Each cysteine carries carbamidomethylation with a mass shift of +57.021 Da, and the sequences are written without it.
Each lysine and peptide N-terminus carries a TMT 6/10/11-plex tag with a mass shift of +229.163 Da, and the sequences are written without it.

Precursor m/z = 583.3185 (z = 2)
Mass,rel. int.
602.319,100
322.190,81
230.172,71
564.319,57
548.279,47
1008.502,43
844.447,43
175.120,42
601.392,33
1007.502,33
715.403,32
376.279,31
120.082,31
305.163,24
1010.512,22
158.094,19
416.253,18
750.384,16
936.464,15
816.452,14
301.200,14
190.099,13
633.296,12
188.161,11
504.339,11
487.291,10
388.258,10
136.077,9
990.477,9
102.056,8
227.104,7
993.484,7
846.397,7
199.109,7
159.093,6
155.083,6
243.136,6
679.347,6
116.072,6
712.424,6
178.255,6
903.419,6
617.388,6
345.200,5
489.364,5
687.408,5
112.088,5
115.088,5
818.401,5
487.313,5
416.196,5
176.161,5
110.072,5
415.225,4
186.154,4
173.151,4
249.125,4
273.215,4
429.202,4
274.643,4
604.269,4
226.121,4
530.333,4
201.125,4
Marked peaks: 175.120 -> y_1; 322.190 -> y_2; 564.319 -> y_4; 679.347 -> y_5; 750.384 -> y_6; 416.253 -> b_1; 487.291 -> b_2; 602.319 -> b_3; 715.403 -> b_4; 844.447 -> b_5; 158.094 -> y_1-NH3; 305.163 -> y_2-NH3; 388.258 -> a_1; 687.408 -> a_4; 816.452 -> a_5; 243.136 -> int LE; 429.202 -> int ADLE; 102.056 -> imm(E); 112.088 -> imm(R-NH3); 120.082 -> imm(F); 159.093 -> imm(W); 230.172 -> intact tag
Matches:
- WADLEFR - confident
Modified residues: only the fixed ones
Calculated mass: 1164.6130 Da
Precursor error: +8.1 ppm
Explained intensity: 58%

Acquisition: Source species: Desulfitobacterium hafniense DCB-2. Proteolysis: trypsin. Data were collected with HCD fragmentation on Orbitrap Fusion Lumos.